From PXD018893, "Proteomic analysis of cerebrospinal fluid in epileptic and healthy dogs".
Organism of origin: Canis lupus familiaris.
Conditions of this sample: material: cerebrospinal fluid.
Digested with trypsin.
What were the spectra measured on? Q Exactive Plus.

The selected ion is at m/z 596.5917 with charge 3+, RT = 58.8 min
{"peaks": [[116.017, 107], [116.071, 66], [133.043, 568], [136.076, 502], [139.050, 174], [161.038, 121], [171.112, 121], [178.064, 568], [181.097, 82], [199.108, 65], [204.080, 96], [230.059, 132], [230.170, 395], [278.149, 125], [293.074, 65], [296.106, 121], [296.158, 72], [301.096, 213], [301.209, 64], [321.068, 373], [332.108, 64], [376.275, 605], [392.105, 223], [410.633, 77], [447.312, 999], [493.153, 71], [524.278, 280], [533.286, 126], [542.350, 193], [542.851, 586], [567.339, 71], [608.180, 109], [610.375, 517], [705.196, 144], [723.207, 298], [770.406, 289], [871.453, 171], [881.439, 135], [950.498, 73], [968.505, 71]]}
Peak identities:
- a1, 133.043
- Y immonium, 136.076
- int(PT-CO), 171.112
- int(PT-H2O), 181.097
- int(PT), 199.108
- tag ion, 230.170
- int(PPT-H2O), 278.149
- a2, 293.074
- int(PPT), 296.158
- b2, 321.068
- int(TDD), 332.108
- y1, 376.275
- b3, 392.105
- y2, 447.312
- b4, 493.153
- y7-H2O 2+, 524.278
- y7 2+, 533.286
- b5, 608.180
- y3, 610.375
- b6-H2O, 705.196
- b6, 723.207
- y4, 770.406
- y5, 871.453
- y6-H2O, 950.498
- y6, 968.505
Peptide: C[Carbamidomethyl]C[Carbamidomethyl]ATDDPPTC[Carbamidomethyl]YAK[TMT6plex]
Match probability: 0.99
Could also be: none
Formula: C70[13C]4H115N18[15N]O26S3; Mass error: +0.3 ppm; Cleavages seen: 11 of 12; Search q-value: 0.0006; Neutral mass: 1786.753 Da; Residues whose order the peaks leave open: none